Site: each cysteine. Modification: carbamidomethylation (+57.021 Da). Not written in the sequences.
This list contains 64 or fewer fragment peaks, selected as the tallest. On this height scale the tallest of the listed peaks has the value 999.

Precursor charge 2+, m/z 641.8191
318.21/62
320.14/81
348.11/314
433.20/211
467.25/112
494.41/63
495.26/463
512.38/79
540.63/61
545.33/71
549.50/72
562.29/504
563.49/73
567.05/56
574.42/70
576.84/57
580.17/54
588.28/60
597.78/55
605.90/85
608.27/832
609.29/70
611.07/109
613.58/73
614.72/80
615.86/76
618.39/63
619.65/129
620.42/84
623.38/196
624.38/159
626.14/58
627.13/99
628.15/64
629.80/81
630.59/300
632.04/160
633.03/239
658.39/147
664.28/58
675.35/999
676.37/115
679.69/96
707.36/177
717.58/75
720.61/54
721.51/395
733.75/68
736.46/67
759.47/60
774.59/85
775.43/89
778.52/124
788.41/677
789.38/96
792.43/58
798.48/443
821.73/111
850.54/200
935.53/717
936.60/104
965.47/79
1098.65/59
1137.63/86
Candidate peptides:
* [+26.0157]-TGYFLLEDGNK [90%]
Modified residues: an acetaldehyde adduct on the N-terminus; Precursor mass error: -0.4 ppm; Backbone bonds with an ion: 7 of 10; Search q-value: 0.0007; Protein: Peptidyl-prolyl cis-trans isomerase B (ppiB, P35137); Measured neutral mass: 1281.624 Da
Marked peaks: y3 (318.21), a3 (320.14), b3 (348.11), y4 (433.20), a4 (467.25), b4 (495.26), y5-NH3 (545.33), y5 (562.29), y5 M+1 (563.49), b5 (608.27), b5 M+1 (609.29), precursor-H2O++ (633.03), y6-NH3 (658.39), y6 (675.35), y6 M+1 (676.37), b6 (721.51), y7 (788.41), y7 M+1 (789.38), b7 (850.54), y8 (935.53), y8 M+1 (936.60), b8 (965.47), y9 (1098.65), y10-H2O (1137.63)

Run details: Source species: Bacillus subtilis subsp. subtilis str. 168. The sample: strain: 168 trp+; material: cells (intracellular proteins); extract: Lys-C digest; method: LTQ Orbitrap Elite, CID. Peptide fragmentation: CID. Fragments were measured at unit resolution, so match them within 0.5 m/z.